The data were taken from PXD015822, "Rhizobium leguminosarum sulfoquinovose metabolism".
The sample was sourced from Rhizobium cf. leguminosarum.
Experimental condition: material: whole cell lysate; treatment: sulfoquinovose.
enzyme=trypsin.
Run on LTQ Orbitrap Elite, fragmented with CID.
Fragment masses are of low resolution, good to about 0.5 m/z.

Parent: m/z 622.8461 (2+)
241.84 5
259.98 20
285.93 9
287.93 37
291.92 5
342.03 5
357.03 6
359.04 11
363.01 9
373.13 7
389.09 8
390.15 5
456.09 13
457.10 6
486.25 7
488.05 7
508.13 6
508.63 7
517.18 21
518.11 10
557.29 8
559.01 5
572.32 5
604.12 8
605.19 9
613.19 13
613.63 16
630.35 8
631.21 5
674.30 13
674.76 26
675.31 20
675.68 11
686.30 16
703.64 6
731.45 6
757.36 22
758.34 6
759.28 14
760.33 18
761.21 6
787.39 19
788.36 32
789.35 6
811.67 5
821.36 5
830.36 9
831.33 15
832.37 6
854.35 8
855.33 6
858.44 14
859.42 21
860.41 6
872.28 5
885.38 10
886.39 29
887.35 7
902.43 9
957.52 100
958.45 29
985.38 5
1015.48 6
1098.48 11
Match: TWAEAEALLIK
Estimated confidence: confident, 99%
Chemical formula: C58H93N13O17 | Calculated mass: 1243.6812 Da | Precursor mass error: -2.9 ppm | Share of listed intensity explained: 47% | Measured neutral mass: 1243.678 Da | Order not fixed by the main ion series: none
Fragment annotation: y_9 957.52 | b_2 287.93 | y_9 isotope 958.45 | y_8 886.39 | y_7 757.36 | a_2 259.98 | precursor-H2O 2+ 613.63 | y_6 686.30 | b_7 759.28 | b_10 1098.48 | b_3 359.04 | b_8-H2O 854.35 | y_5 557.29 | y_3 373.13 | y_4 486.25 | y_8 isotope 887.35 | b_4 488.05 | y_7 isotope 758.34 | y_10 2+ 572.32 | b_5 559.01 | b_3-NH3 342.03 | b_9 985.38 | b_8 872.28